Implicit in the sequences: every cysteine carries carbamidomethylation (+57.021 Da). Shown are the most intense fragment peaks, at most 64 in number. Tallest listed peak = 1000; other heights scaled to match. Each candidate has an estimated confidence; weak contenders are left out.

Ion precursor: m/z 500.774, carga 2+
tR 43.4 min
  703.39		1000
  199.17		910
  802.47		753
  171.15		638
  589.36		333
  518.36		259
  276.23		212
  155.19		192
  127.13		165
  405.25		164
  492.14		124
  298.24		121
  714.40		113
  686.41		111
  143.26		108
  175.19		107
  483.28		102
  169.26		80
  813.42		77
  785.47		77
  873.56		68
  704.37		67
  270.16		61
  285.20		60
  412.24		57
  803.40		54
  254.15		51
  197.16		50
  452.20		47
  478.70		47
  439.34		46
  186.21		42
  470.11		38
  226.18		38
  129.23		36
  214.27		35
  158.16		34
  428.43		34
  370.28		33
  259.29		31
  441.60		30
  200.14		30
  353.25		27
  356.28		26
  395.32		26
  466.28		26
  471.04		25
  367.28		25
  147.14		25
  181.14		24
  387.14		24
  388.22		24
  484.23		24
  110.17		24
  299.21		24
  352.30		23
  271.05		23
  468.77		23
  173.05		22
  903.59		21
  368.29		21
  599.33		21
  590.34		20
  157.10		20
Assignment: [Delta:H(2)C(2)]-TAVNAIETR
Probability: 0.80
Marked peaks:
  703.39		1000 "y6+"
  199.17		910 "b2+"
  802.47		753 "y7+"
  171.15		638 "a2+"
  589.36		333 "y5+"
  518.36		259 "y4+"
  276.23		212 "y2+"
  155.19		192 "n/a"
  127.13		165 "n/a"
  405.25		164 "y3+"
  492.14		124 "precursor-H2O++"
  298.24		121 "b3+"
  714.40		113 "n/a"
  686.41		111 "y6-NH3+"
  143.26		108 "n/a"
  175.19		107 "y1+"
  483.28		102 "b5+"
  169.26		80 "n/a"
  813.42		77 "n/a"
  785.47		77 "y7-NH3+"
  873.56		68 "y8+"
  704.37		67 "y6+ isotope"
  270.16		61 "a3+"
  285.20		60 "n/a"
  412.24		57 "b4+"
  803.40		54 "y7+ isotope"
  254.15		51 "n/a"
  197.16		50 "n/a"
  452.20		47 "n/a"
  478.70		47 "n/a"
  439.34		46 "n/a"
  186.21		42 "n/a"
  470.11		38 "n/a"
  226.18		38 "n/a"
  129.23		36 "n/a"
  214.27		35 "n/a"
  158.16		34 "y1-NH3+"
  428.43		34 "n/a"
  370.28		33 "n/a"
  259.29		31 "n/a"
  441.60		30 "n/a"
  200.14		30 "n/a"
  353.25		27 "n/a"
  356.28		26 "n/a"
  395.32		26 "b4-NH3+"
  466.28		26 "b5-NH3+"
  471.04		25 "n/a"
  367.28		25 "n/a"
  147.14		25 "n/a"
  181.14		24 "b2-H2O+"
  387.14		24 "n/a"
  388.22		24 "y3-NH3+"
  484.23		24 "b5+ isotope"
  110.17		24 "n/a"
  299.21		24 "n/a"
  352.30		23 "n/a"
  271.05		23 "n/a"
  468.77		23 "n/a"
  173.05		22 "n/a"
  903.59		21 "n/a"
  368.29		21 "n/a"
  599.33		21 "n/a"
  590.34		20 "y5+ isotope"
  157.10		20 "y1-H2O+"

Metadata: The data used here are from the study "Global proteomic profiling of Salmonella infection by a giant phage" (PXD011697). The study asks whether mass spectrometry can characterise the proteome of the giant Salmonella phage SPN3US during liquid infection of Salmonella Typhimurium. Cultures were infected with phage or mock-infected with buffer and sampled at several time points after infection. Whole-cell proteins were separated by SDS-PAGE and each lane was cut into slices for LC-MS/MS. The sample: organism: Salmonella enterica serovar Typhimurium; material: cells; medium: M9CA medium with glucose. The peptides come from proteins digested with trypsin. Spectrometer: Orbitrap Fusion Lumos. Fragments were measured at unit resolution, so match them within 0.5 m/z.